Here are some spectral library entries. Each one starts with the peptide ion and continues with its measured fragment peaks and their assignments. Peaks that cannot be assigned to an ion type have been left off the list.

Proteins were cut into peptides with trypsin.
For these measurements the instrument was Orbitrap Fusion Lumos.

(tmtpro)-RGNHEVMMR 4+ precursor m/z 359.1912
peak 110.071 I=45 imm H
peak 158.092 I=9 y(1)-NH3
peak 175.119 I=34 y(1)
peak 235.093 I=10 int(MM-CO)
peak 257.152 I=8 b(4) 3+
peak 263.088 I=7 int(MM)
peak 289.133 I=30 y(2)-NH3
peak 306.159 I=41 y(2)
peak 316.694 I=66 b(3) 2+
peak 376.710 I=45 b(4)-NH3 2+
peak 385.223 I=92 b(4) 2+
peak 420.174 I=13 y(3)-NH3
peak 437.200 I=100 y(3)
peak 441.232 I=7 b(5)-NH3 2+
peak 449.744 I=46 b(5) 2+
peak 499.278 I=8 b(6) 2+
peak 536.268 I=61 y(4)
peak 615.359 I=8 b(3)-NH3
peak 632.382 I=14 b(3)
peak 647.300 I=14 y(5)-H2O
peak 665.310 I=20 y(5)
Probability correct: 99%

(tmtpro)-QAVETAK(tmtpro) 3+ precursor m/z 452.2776
peak 305.214 I=15 intact tag
peak 433.273 I=49 b(1)
peak 476.314 I=9 a(2)
peak 504.310 I=100 b(2)
peak 522.357 I=31 y(2)
peak 575.384 I=5 a(3)
peak 603.379 I=32 b(3)
peak 623.405 I=17 y(3)
peak 732.421 I=16 b(4)
peak 734.435 I=10 y(4)-H2O
peak 752.449 I=10 y(4)
peak 815.458 I=4 b(5)-H2O
Probability correct: 98%

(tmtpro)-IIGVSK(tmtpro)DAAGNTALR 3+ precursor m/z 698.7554
peak 305.214 I=33 intact tag
peak 390.304 I=40 a(1)
peak 418.298 I=97 b(1)
peak 531.383 I=31 b(2)
peak 588.405 I=20 b(3)
peak 631.349 I=14 y(6)
peak 661.423 I=40 b(7) 2+
peak 687.475 I=28 b(4)
peak 692.752 I=22 parent-H2O 3+
peak 732.458 I=16 b(9) 2+
peak 773.426 I=100 y(8)
peak 782.443 I=33 y(13) 2+
peak 838.982 I=57 y(14) 2+
peak 888.449 I=15 y(9)
peak 1407.788 I=20 y(11)
peak 1563.872 I=17 y(13)
peak 1676.975 I=11 y(14)
Probability correct: 99%

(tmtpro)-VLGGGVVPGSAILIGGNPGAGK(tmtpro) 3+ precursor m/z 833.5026
peak 224.102 I=5 int(PGS-H2O)
peak 226.118 I=1 int(PGA)
peak 227.175 I=1 int(IL)
peak 242.113 I=5 int(PGS)
peak 285.155 I=2 int(LGGG)
peak 305.215 I=3 intact tag
peak 313.150 I=15 int(PGSA)
peak 367.230 I=14 y(5) 2+
peak 376.287 I=2 a(1)
peak 404.283 I=9 b(1)
peak 426.234 I=15 int(PGSAI)
peak 451.320 I=10 y(1)
peak 508.341 I=19 y(2)
peak 517.366 I=4 b(2)
peak 539.316 I=9 int(PGSAIL)
peak 579.378 I=11 y(3)
peak 631.410 I=2 b(4)
peak 636.400 I=10 y(4)
peak 688.431 I=10 b(5)
peak 733.451 I=51 y(5)
peak 759.505 I=4 a(6)
peak 787.499 I=34 b(6)
peak 847.495 I=3 y(6)
peak 858.567 I=3 a(7)
peak 886.567 I=100 b(7)
peak 904.516 I=6 y(7)
peak 944.510 I=3 y(8)-NH3
peak 961.537 I=15 y(8)
peak 1040.635 I=1 b(9)
peak 1074.620 I=5 y(9)
peak 1127.667 I=2 b(10)
peak 1180.696 I=1 b(11)-H2O
peak 1187.701 I=2 y(10)
peak 1198.708 I=7 b(11)
peak 1311.794 I=3 b(12)
peak 1424.879 I=1 b(13)
Probability correct: 99%